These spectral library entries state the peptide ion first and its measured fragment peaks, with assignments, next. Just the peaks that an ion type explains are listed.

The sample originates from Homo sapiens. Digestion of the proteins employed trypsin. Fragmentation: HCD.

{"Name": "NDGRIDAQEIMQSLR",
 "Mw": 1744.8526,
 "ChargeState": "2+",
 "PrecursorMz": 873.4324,
 "mz": [758.900, 1075.557, 864.921, 671.311, 442.241, 747.421, 1303.682, 175.119, 999.452, 1190.583, 876.458, 654.282, 1004.519, 634.335, 864.419, 426.173, 1112.544, 443.197, 503.294, 1243.571, 750.396, 375.233, 1371.616, 358.208, 230.077, 617.306, 288.203, 749.893, 158.092, 742.358, 852.409, 112.087, 214.130, 201.125],
 "y": [100, 32, 25, 20, 12, 10, 8, 8, 8, 7, 5, 5, 5, 4, 4, 4, 4, 4, 3, 2, 2, 2, 2, 2, 1, 1, 1, 1, 1, 1, 1, 1, 1, 1],
 "label": ["y13^2+", "y9", "p-NH3^2+", "b6", "int(DGRI)", "y6", "y11", "y1", "b9", "y10", "y7", "b6-NH3", "y8", "y5", "p-H2O^2+", "b4-NH3", "b10", "b4", "y4", "b11", "y13-NH3^2+", "y3", "b12", "y3-NH3", "b2", "y5-NH3", "y2", "y13-H2O^2+", "y1-NH3", "b7", "b8-H2O", "Imm-R-NH3", "int(GR)", "int(SL)"]}
Assignment confidence: 99%

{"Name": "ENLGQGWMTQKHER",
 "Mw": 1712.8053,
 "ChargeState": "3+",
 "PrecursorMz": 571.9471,
 "mz": [679.329, 586.789, 642.307, 226.084, 798.426, 441.224, 244.091, 929.472, 735.871, 465.238, 650.818, 670.817, 569.323, 175.120, 558.277, 339.169, 697.379, 1172.573, 304.164, 399.715, 396.189, 641.811, 577.785, 578.278, 727.360, 1115.546, 670.324, 159.092, 186.089, 413.219, 340.678, 227.067, 216.098, 549.764, 357.179, 243.111],
 "y": [100, 92, 37, 34, 34, 33, 29, 29, 29, 19, 17, 16, 16, 16, 16, 16, 15, 13, 13, 12, 11, 11, 8, 7, 7, 7, 6, 6, 6, 5, 3, 3, 2, 2, 2, 2],
 "label": ["y11^2+", "y9^2+", "y10-NH3^2+", "b2-H2O", "y6", "y3", "b2", "y7", "y12^2+", "y7^2+", "y10^2+", "y11-NH3^2+", "y4", "y1", "y8^2+", "b3-H2O", "y5", "y9", "y2", "y6^2+", "b4-H2O", "y10-H2O^2+", "y9-H2O^2+", "y9-NH3^2+", "y12-NH3^2+", "y8", "y11-H2O^2+", "Imm-W", "int(GQ)", "int(NLGQ)", "y5-NH3^2+", "b2-NH3", "a2", "y8-NH3^2+", "b3", "int(GQG)"]}
Assignment confidence: 99%

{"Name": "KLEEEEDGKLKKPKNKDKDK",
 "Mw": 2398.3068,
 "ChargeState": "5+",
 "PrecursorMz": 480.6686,
 "mz": [129.102, 102.055, 547.992, 477.265, 147.113, 477.463, 486.776, 509.983, 130.086, 591.006, 477.665, 500.271, 629.311, 242.186, 509.650, 324.853, 477.067, 371.228, 390.235, 262.139, 101.108, 353.218, 483.244],
 "y": [100, 44, 20, 17, 16, 15, 14, 11, 11, 11, 10, 9, 9, 8, 7, 7, 6, 6, 6, 5, 4, 4, 4],
 "label": ["y1-H2O", "Imm-E", "y14^3+", "p-NH3^5+", "y1", "p-NH3^5+ isotope", "y8^2+", "y13^3+ isotope", "y1-NH3", "y15^3+", "p-NH3^5+ 2nd isotope", "b4", "b5", "b2", "y13^3+", "y8^3+", "p-H2O^5+", "b3", "y3", "y2", "a1", "b3-H2O", "b4-NH3"]}
Assignment confidence: 99%